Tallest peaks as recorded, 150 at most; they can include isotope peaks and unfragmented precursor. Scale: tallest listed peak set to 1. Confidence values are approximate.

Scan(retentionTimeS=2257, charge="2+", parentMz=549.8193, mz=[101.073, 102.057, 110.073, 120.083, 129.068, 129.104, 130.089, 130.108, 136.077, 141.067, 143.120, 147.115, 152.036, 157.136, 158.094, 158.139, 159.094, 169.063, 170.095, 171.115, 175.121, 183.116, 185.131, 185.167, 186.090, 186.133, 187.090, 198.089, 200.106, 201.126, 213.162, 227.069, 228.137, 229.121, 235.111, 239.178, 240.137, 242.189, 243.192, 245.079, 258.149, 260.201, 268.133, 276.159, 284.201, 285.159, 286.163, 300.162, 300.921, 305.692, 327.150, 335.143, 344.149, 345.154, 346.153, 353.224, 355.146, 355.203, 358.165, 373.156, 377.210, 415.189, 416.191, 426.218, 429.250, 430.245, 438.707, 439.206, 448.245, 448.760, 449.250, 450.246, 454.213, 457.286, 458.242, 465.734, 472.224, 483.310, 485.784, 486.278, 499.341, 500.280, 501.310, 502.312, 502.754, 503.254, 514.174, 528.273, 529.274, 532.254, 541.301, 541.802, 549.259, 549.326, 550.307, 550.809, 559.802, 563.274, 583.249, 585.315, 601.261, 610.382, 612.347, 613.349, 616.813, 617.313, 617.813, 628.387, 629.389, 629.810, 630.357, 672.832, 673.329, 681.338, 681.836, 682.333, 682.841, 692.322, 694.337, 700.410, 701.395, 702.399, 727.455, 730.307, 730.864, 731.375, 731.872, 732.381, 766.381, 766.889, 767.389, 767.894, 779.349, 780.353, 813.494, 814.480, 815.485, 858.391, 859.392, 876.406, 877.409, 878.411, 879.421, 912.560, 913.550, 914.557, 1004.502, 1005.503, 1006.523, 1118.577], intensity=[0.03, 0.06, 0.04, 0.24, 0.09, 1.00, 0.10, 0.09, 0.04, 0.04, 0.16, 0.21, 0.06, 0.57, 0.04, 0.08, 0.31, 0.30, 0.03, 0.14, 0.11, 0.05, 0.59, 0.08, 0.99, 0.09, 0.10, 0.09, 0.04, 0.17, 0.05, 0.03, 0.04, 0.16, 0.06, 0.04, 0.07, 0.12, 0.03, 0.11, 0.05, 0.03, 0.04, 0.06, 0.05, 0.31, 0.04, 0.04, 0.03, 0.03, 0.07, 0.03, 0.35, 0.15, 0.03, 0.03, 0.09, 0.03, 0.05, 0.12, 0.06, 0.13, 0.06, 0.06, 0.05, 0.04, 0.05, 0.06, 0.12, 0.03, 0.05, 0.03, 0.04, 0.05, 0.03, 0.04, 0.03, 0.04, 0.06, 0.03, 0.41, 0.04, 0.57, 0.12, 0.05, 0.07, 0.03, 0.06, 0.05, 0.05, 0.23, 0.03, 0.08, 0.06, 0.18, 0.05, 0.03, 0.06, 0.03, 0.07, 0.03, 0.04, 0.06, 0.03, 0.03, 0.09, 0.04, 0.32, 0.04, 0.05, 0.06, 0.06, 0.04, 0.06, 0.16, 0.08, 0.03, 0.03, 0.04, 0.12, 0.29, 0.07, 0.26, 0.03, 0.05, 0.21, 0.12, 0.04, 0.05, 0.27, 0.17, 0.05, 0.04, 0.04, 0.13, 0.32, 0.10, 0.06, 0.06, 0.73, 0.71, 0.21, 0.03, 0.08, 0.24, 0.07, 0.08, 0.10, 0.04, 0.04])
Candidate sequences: {"GQVLAQ[+0.9840]PGSIK": 0.99}
Mods: deamidation on Q6 | Cleavages seen: 7 of 10 | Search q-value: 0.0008 | Order not fixed by the main ion series: G1-Q2, P7-S9
Identified fragments: 147.115 is y_1, 260.201 is y_2, 501.310 is y_5, 630.357 is y_6, 701.395 is y_7, 814.480 is y_8, 913.550 is y_9, 186.090 is b_2, 285.159 is b_3, 129.104 is y_1-H2O, 130.089 is y_1-NH3, 242.189 is y_2-H2O, 612.347 is y_6-H2O, 448.760 is y_9-NH3 2+, 169.063 is b_2-NH3, 268.133 is b_3-NH3, 158.094 is a_2, 541.301 is precursor-NH3 2+, 240.137 is int. GSI-H2O, 258.149 is int. GSI, 284.201 is int. VLA, 355.203 is int. PGSI, 101.073 is immonium Q, 130.108 is y_1-H2O 13C, 243.192 is y_2-H2O 13C, 286.163 is b_3 13C, 502.312 is y_5 13C, 541.802 is precursor-NH3 2+ 13C, 613.349 is y_6-H2O 13C, 702.399 is y_7 13C, 815.485 is y_8 13C, 914.557 is y_9 13C

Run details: Sample details: material: bacterial cells; medium: meat simulation medium; time: exponential growth phase. The protease here was trypsin. Instrument = Q Exactive HF-X; fragmentation = HCD.